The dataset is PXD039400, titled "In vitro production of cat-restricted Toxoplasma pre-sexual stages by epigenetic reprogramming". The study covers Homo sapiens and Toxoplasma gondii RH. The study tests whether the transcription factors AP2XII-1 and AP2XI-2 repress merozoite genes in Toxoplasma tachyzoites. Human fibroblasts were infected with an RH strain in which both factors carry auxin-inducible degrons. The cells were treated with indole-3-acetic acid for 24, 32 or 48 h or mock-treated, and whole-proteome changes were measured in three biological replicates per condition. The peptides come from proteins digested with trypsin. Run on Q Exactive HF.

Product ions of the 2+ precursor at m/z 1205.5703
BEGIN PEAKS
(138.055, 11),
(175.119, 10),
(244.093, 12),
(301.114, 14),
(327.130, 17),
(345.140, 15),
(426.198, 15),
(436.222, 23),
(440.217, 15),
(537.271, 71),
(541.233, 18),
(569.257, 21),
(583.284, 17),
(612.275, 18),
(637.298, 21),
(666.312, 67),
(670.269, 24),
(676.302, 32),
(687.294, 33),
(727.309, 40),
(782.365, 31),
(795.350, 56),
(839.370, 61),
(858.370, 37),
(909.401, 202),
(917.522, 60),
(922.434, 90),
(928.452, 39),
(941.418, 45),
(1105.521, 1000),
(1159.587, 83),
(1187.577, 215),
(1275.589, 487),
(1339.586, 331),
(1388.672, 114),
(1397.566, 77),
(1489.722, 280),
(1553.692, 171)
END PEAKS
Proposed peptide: GAESVNEGLTISM[Oxidation]PVNEETGMTK
Confidence: fairly high
Modified residues: oxidation on M13; Formula: C98H164N26O40S2; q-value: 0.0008; Protein: Eukaryotic translation initiation factor 3 subunit B (BN1205_053270, B9PYW7); Taxon: Toxoplasma gondii; Neutral mass: 2409.126 Da; Residues whose order the peaks leave open: G1-S4, V5-E7, G8-I11, S12-M13, P14-V15, G20-K23
Assigned peaks: int NE at 244.093 | int NEG at 301.114 | b4-H2O at 327.130 | b4 at 345.140 | b5-H2O at 426.198 | y4 at 436.222 | int PVNE at 440.217 | y5 at 537.271 | int PVNEE at 569.257 | y6 at 666.312 | b7-NH3 at 670.269 | b7 at 687.294 | y7 at 795.350 | y8 at 909.401 | b10-NH3 at 941.418 | y10 at 1105.521 | y12-CH4SO at 1275.589 | y12 at 1339.586 | y13-CH4SO at 1388.672 | y14-CH4SO at 1489.722